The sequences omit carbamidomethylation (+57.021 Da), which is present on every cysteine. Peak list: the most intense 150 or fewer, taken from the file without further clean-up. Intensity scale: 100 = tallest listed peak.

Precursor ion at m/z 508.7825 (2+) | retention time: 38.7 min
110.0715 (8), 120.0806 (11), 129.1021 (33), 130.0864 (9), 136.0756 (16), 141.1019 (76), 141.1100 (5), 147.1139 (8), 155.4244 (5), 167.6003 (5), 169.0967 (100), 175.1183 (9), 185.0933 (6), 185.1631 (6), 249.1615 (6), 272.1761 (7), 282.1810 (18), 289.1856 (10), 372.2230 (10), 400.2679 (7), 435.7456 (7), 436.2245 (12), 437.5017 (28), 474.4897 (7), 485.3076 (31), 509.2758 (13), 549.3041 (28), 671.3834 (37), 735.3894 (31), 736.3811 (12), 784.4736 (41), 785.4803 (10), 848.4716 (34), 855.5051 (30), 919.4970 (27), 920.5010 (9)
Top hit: PALWIM[+15.9949]AAK (0.99)
Modified residues: oxidation on M6
Precursor error: -2.0 ppm
Cleavages seen: 7 of 8
Protein: U3 small nucleolar RNA-associated protein 6 homolog (UTP6, Q9NYH9)
Organism: Homo sapiens
Precursor neutral mass: 1015.550 Da
Order not fixed by the main ion series: none
Fragment matches:
169.0967 b_2
141.1019 a_2
784.4736 y_7-CH4SO
671.3834 y_6-CH4SO
848.4716 y_7
129.1021 y_1-H2O
485.3076 y_5-CH4SO
735.3894 y_6
855.5051 y_8-CH4SO
549.3041 y_5
919.4970 y_8
282.1810 b_3
436.2245 y_4
785.4803 y_7-CH4SO isotope
372.2230 y_4-CH4SO
289.1856 y_3
130.0864 y_1-NH3
920.5010 y_8 isotope
147.1139 y_1

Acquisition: Sample from Homo sapiens. enzyme=trypsin. Fragmentation method: HCD.